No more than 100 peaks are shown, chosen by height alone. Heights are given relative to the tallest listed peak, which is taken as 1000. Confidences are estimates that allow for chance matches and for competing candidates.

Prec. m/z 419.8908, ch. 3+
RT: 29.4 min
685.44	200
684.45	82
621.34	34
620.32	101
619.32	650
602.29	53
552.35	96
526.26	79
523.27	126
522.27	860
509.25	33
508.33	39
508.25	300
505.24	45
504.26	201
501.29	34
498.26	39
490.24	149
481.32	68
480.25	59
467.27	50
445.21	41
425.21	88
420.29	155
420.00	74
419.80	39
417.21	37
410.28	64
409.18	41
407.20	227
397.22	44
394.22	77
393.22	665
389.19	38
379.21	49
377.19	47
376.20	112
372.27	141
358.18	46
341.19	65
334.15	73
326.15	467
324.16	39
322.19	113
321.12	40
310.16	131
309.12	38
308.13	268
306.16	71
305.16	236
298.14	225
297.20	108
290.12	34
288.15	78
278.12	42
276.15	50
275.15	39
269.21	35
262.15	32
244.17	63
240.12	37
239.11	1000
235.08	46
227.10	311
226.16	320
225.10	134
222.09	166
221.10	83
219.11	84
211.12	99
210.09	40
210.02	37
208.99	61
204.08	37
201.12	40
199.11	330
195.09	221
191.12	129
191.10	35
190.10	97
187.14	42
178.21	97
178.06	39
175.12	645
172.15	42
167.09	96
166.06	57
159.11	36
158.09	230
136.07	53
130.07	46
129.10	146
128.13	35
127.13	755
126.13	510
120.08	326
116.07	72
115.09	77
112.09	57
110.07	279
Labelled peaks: 175.12 is y1, 322.19 is y2, 393.22 is y3, 522.27 is y4, 619.32 is y5, 310.16 is y5 2+, 239.11 is b2, 326.15 is b3, 425.21 is b4, 526.26 is b5, 158.09 is y1-NH3, 305.16 is y2-NH3, 376.20 is y3-NH3, 504.26 is y4-H2O, 505.24 is y4-NH3, 602.29 is y5-NH3, 221.10 is b2-H2O, 308.13 is b3-H2O, 407.20 is b4-H2O, 508.25 is b5-H2O, 621.34 is b6-H2O, 211.12 is a2, 397.22 is a4, 498.26 is a5, 191.12 is int(AF-CO), 199.11 is int(PE-CO), 201.12 is int(VT), 219.11 is int(AF), 225.10 is int(HS), 227.10 is int(PE), 298.14 is int(PEA), 324.16 is int(HSV), 110.07 is imm. H, 112.09 is imm. R-NH3, 120.08 is imm. F, 240.12 is b2 M+1, 306.16 is y2-NH3 M+1, 394.22 is y3 M+1, 509.25 is b5-H2O M+1, 523.27 is y4 M+1, 620.32 is y5 M+1
Rank 1: THSVTLPEAFR - 0.99
Mods: none; Molecular formula: C56H88N16O17; Theoretical neutral mass: 1256.6513 Da; Error: -0.6 ppm; Share of listed intensity explained: 63%; Backbone bonds with an ion: 9 of 10; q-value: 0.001; Protein: Broad-specificity linear acyl-CoA dehydrogenase FadE5 (KCV87_21160, A0AA45LE25); Protein positions: 71-81; Taxon: Actinosynnema pretiosum; Order taken from the database: T1-H2

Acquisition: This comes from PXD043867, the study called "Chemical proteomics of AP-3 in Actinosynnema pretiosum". The sample is from Actinosynnema pretiosum. Recorded for this sample: strain: ATCC 31280; material: mycelium cell lysate; genotype: wild type; extract: photoaffinity probe pull-down, streptavidin enrichment; tmt mix: dead-YNE control probe (126) and QG-YNE AP-3 probe (127). Digestion was done with trypsin. The fragmentation method was HCD, and the measurements were made on Orbitrap Fusion Lumos.